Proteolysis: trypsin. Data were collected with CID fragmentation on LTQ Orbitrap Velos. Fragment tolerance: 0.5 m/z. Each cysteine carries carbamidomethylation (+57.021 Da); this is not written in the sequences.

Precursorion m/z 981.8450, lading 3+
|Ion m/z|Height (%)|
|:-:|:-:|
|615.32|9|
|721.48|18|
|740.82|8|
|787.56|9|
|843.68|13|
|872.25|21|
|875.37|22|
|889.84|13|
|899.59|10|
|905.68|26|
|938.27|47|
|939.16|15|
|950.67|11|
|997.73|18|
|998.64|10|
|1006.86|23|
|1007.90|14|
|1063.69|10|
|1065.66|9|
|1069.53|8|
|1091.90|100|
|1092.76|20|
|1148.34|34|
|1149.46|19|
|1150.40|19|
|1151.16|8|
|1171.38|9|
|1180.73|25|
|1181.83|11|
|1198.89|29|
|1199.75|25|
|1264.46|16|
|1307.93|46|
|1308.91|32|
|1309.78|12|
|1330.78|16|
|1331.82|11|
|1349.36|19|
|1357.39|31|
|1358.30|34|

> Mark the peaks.
  721.48 y6
  950.67 y8 +TQ
  1065.66 y9 +D
  1180.73 y10 +D
  889.84 y15++
  1006.86 y17++ +HP
  1091.90 y19++ +GL
  1148.34 y20++ +L
  1198.89 y21++ +T
  1264.46 y22++ +M
  1307.93 y23++ +S
  872.25 y23+++
  1357.39 y24++ +V
  1069.53 b10
  938.27 y16++ or y25+++
  997.73 b18++ or y17-H2O++
  1181.83 y10 isotope

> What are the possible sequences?
1. MVVSMTLGLHPWIANIDDTQYLAAKR 0.99

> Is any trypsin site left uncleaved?
The enzyme failed to cut after K25, giving a count of 1.